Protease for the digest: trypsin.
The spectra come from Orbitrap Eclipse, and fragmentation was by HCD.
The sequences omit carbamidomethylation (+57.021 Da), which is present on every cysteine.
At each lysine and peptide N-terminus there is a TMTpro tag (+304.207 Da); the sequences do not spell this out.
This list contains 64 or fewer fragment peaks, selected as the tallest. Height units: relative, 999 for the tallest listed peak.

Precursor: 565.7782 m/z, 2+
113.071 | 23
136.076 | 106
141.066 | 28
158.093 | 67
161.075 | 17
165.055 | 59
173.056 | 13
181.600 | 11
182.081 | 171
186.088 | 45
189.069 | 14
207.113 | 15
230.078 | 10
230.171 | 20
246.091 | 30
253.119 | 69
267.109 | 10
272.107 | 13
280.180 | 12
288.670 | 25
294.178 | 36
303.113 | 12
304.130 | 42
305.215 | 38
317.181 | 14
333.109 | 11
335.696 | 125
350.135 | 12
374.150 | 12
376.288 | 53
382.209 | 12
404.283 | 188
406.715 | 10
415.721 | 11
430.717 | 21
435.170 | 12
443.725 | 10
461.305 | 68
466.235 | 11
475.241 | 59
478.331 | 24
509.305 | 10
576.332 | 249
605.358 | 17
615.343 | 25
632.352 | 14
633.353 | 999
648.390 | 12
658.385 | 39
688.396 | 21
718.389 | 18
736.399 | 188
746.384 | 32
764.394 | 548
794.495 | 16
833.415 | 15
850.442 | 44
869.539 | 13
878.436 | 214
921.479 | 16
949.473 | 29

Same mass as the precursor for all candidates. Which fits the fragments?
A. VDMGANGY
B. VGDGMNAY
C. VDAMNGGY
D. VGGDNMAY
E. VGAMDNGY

Candidate B, VGDGMNAY.

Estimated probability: 99%
What each peak is: immonium Y at 136.076; internal-NA-CO at 158.093; internal-GM-CO at 161.075; internal-GD at 173.056; y1 at 182.081; internal-NA at 186.088; internal-GM at 189.069; internal-GDG at 230.078; internal-MN at 246.091; y2 at 253.119; internal-GMN at 303.113; tag ion at 305.215; y3-NH3 at 350.135; internal-GMNA at 374.150; a1 at 376.288; b1 at 404.283; b2 at 461.305; b3 at 576.332; a4 at 605.358; b4-H2O at 615.343; b4 at 633.353; a5 at 736.399; b5-H2O at 746.384; b5 at 764.394; a6 at 850.442; b6 at 878.436; a7 at 921.479; b7 at 949.473